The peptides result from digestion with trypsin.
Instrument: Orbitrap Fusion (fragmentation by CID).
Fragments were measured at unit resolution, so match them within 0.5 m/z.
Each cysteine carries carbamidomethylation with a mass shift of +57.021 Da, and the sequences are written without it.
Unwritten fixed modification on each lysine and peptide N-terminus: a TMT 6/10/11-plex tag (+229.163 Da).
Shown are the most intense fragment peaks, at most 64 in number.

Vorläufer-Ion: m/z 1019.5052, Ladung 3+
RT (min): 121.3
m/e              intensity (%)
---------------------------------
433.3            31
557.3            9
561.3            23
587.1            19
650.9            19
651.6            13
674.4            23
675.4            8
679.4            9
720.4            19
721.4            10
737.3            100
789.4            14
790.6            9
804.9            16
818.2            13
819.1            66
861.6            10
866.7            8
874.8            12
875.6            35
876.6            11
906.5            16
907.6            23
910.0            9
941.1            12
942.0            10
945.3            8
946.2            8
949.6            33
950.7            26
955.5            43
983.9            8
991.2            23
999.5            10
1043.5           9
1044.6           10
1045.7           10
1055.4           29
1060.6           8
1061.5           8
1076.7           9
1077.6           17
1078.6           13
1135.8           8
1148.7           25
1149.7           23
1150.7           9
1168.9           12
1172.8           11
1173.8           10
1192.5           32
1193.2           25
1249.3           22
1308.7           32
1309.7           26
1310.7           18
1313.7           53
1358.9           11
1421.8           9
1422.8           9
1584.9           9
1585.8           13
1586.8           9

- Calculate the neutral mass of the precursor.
  3055.494 Da, calculated as (m/z − 1.00728) × 3.

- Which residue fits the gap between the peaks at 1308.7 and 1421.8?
  Spacing 113.1 -> leucine or isoleucine (L/I), residue mass 113.1.

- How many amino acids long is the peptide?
  21 amino acid residues.

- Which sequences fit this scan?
  ITLYWHEQGDYLCAQCDLQGK - high, 99%

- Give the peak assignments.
  433.3	y2+
557.3	b3+
561.3	y3+
587.1	b7++
650.9	b8++
674.4	y4+
675.4	y4+ isotope
679.4	b9++
720.4	b4+
721.4	b4+ isotope
737.3	b10++
789.4	y5+
906.5	b5+
949.6	y6+
1043.5	b6+
1060.6	y7-NH3+
1077.6	y7+
1078.6	y7+ isotope
1148.7	y8+
1149.7	y8+ isotope
1172.8	b7+
1173.8	b7+ isotope
1192.5	b17++
1308.7	y9+
1309.7	y9+ isotope
1421.8	y10+
1422.8	y10+ isotope
1584.9	y11+

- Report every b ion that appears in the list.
  b3, b4, b5, b6, b7, b8, b9, b10 and b17.